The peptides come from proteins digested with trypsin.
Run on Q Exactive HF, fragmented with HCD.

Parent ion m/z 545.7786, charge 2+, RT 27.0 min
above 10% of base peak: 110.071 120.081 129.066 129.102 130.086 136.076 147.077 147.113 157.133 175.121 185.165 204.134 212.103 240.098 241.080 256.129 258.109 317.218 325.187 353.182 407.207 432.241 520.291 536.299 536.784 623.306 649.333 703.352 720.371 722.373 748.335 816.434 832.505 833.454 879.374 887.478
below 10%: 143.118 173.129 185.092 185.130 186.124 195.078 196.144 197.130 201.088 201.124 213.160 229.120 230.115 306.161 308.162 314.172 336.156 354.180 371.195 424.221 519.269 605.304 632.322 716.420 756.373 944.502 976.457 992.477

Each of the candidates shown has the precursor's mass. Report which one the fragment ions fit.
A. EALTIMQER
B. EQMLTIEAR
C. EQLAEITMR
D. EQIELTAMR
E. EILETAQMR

Choice C, EQLAEITMR.

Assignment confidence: 0.90
Ions assigned: internal LA-CO at 157.13, y1 at 175.12, internal LA at 185.13, internal AE at 201.09, a2 at 230.12, b2-H2O at 240.10, b2-NH3 at 241.08, b2 at 258.11, y2 at 306.16, internal LAE at 314.17, b3-H2O at 353.18, b3 at 371.20, y3 at 407.21, b4-H2O at 424.22, y4 at 520.29, y5 at 649.33, y6 at 720.37, y7-NH3 at 816.43, y7 at 833.45